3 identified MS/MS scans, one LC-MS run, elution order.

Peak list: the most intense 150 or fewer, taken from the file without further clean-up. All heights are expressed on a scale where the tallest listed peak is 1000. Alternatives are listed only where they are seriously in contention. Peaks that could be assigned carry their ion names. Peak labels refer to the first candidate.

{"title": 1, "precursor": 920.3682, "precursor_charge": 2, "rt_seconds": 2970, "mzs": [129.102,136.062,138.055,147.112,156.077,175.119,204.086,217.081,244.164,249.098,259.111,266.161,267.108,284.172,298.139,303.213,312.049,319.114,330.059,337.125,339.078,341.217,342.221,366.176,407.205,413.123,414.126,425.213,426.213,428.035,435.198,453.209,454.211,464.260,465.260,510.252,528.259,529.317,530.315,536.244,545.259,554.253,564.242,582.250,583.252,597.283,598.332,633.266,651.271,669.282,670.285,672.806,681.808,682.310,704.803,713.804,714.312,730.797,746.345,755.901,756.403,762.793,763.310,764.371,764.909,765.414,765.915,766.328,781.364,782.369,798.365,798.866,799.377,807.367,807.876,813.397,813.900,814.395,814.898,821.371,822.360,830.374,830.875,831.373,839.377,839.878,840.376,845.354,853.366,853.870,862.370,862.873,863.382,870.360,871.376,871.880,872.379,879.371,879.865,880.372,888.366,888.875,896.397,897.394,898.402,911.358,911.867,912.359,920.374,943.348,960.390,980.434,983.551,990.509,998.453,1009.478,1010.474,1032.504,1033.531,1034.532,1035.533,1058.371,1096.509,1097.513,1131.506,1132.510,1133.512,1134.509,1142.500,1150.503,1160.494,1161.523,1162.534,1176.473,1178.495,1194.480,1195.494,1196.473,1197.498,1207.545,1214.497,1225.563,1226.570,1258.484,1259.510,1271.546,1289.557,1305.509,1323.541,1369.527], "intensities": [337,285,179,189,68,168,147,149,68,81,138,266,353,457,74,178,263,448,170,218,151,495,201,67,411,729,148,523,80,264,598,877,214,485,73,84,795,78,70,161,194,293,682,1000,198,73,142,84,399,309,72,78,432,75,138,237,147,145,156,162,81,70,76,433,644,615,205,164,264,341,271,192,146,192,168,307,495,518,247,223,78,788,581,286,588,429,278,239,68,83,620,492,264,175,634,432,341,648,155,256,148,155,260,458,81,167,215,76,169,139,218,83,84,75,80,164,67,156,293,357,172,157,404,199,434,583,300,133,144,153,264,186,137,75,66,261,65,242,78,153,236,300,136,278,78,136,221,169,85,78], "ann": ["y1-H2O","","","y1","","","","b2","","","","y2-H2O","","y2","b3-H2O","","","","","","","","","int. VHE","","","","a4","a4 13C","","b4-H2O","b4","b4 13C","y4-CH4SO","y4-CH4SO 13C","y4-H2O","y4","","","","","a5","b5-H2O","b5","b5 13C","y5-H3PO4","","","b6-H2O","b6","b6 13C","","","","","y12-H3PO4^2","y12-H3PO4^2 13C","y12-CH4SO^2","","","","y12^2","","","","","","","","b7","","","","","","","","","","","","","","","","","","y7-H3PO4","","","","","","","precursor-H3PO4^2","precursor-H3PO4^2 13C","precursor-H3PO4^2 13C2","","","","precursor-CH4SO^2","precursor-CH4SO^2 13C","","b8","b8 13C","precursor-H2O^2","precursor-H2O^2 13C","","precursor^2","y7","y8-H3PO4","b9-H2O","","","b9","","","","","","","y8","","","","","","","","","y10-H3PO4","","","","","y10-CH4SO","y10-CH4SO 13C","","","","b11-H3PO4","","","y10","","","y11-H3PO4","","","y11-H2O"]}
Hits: {"ESVHESIDTM[Oxidation]S[Phospho]PM[Oxidation]HK": "very strong"}
Mods: oxidation on M10, phosphorylation on S11 and oxidation on M13; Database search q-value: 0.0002

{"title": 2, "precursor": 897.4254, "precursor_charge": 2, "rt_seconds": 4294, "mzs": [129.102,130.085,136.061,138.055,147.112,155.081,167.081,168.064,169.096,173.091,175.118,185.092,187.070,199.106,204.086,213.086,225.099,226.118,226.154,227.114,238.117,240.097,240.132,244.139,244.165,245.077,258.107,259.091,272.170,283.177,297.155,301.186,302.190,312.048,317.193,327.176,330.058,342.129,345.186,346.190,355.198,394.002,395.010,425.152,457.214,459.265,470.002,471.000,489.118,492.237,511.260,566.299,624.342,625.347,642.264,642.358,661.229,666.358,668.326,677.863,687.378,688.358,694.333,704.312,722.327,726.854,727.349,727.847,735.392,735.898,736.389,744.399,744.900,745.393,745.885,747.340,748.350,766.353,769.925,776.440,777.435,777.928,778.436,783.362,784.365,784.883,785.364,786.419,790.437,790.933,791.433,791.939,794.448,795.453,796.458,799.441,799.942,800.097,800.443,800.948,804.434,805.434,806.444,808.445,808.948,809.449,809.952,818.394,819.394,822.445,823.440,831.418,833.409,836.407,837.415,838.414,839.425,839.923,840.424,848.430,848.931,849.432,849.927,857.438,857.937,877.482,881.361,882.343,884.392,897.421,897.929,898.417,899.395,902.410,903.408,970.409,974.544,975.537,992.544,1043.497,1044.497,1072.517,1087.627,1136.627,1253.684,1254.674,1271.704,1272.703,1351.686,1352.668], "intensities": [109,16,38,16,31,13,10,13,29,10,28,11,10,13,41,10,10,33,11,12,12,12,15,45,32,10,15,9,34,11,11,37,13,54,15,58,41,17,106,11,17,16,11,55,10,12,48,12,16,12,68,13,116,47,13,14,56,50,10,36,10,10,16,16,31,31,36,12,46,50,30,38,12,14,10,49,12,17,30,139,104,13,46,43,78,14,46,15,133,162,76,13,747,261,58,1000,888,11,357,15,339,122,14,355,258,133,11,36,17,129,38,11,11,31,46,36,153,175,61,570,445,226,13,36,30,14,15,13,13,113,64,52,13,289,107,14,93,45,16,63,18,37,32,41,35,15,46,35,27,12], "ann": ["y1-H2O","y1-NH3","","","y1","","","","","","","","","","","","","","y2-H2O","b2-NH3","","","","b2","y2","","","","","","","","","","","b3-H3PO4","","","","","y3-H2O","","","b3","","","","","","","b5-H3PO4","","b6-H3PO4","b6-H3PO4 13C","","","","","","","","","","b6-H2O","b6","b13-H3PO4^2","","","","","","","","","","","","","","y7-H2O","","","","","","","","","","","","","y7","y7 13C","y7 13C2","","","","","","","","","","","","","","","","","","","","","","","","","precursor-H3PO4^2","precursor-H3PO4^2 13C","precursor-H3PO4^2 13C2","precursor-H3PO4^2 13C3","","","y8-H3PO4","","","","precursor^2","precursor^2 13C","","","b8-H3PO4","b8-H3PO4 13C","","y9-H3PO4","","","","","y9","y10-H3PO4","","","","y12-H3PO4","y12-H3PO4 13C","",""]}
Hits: {"SRT[Phospho]PSLPT[Phospho]PPAREPK": "strong"}
Mods: phosphorylation on T3 and phosphorylation on T8

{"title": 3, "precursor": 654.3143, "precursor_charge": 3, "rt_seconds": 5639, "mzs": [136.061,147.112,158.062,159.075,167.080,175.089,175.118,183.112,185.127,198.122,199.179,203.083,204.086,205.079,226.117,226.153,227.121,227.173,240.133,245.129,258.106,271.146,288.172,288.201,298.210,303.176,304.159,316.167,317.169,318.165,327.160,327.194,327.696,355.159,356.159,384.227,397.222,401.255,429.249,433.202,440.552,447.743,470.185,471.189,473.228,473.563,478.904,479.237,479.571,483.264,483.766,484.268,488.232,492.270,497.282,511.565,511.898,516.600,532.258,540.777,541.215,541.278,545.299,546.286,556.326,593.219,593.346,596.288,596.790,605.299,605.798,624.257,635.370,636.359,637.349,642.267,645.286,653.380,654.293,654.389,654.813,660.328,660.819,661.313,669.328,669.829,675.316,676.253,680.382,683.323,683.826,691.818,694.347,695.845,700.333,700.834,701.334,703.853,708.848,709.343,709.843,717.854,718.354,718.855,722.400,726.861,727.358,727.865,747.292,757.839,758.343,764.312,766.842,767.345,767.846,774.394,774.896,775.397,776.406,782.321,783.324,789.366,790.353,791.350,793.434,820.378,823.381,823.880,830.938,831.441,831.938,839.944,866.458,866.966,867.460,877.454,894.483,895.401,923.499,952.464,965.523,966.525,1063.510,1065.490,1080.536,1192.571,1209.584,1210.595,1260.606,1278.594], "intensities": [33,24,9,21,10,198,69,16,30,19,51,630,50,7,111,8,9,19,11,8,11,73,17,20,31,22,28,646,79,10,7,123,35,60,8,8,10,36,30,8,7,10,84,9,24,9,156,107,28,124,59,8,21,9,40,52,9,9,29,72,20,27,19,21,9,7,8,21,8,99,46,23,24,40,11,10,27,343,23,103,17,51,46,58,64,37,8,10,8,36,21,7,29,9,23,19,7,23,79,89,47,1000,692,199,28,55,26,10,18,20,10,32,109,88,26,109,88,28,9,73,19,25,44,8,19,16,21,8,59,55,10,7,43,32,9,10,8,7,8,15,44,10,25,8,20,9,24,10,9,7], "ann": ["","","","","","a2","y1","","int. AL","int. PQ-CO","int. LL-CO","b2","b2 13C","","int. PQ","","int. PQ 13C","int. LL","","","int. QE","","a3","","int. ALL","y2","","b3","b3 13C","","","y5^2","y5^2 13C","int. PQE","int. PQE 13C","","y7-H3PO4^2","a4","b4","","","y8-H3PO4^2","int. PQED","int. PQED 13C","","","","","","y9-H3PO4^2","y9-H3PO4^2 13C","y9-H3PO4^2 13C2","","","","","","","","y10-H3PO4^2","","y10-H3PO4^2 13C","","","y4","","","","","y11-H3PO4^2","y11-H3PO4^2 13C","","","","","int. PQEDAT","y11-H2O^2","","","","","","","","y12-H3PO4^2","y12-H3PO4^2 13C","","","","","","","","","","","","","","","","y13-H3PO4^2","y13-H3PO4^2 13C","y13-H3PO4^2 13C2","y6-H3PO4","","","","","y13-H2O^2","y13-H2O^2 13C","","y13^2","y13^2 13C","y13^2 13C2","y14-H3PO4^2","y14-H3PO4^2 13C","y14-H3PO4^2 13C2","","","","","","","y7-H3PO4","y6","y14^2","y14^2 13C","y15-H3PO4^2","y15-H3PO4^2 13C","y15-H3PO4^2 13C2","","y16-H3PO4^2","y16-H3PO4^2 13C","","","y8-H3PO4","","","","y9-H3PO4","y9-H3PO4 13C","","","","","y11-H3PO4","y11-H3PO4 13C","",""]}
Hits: {"MALLPQEDATAS[Phospho]PPRQR": "very strong"}
Mods: phosphorylation on S12; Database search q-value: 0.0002

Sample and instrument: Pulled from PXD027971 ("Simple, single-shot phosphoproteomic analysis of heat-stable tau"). Species in the dataset: Macaca mulatta and Rattus norvegicus. Heat-stable (boiled, high salt, beta-mercaptoethanol) brain lysate; DTT or TCEP reduction, iodoacetamide alkylation, trypsin digestion, C18 desalting; total or TiO2-enriched phosphopeptides; nanoAcquity C18 140 min gradient, Q Exactive Plus, top-20 DDA HCD. Experimental condition: material: dorsolateral prefrontal cortex; time: 15.5 years of age; age group: young; extract: heat-stable fraction, TiO2 phosphopeptide enrichment. Proteins were proteolysed with trypsin.